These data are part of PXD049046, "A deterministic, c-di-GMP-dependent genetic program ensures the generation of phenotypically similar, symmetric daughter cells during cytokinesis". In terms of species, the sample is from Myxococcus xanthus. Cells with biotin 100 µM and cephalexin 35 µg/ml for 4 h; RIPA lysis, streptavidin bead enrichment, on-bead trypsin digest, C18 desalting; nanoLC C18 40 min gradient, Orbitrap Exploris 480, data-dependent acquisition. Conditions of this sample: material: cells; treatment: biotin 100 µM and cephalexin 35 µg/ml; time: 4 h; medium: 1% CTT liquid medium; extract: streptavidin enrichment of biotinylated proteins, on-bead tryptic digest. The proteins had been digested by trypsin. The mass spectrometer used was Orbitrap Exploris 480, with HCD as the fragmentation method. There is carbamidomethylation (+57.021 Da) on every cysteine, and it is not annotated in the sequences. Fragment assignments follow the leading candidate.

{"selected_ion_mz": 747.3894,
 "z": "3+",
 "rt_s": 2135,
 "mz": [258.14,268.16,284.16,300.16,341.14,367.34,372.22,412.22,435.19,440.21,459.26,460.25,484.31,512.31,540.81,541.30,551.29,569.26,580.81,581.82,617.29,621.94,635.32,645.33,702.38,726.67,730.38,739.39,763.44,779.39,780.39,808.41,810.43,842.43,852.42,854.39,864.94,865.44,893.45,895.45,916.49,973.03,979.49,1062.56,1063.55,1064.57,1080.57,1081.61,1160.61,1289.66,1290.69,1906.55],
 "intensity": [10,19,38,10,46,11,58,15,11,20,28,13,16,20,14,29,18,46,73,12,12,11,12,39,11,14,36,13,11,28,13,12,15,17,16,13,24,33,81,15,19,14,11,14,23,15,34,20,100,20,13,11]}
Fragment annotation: 258.14 is y2-NH3 | 268.16 is int. PGI | 284.16 is b3-H2O | 341.14 is int. PQD | 372.22 is y3 | 440.21 is int. PQDV | 459.26 is y4 | 484.31 is a5 | 512.31 is b5 | 551.29 is int. PLPQD | 569.26 is int. PQDVE | 580.81 is y10²⁺ | 645.33 is y5 | 864.94 is y15²⁺ | 865.44 is y15²⁺+i | 893.45 is y7 | 1062.56 is b10-H2O | 1063.55 is y9 | 1080.57 is b10 | 1160.61 is y10 | 1289.66 is y11
Likeliest peptide: TSLPLPQDVEPGIFTWSPQK
Assignment confidence: strong
Runners-up: none close
Modifications: none
Calculated monoisotopic mass: 2239.1525 Da
Precursor mass error: -2.7 ppm
Intensity explained: 62%
Backbone bonds with an ion: 8 of 19
Measured neutral mass: 2239.146 Da
Stretches of unproven order: T1-L5, P6-V9, G12-I13, F14-T15, P18-K20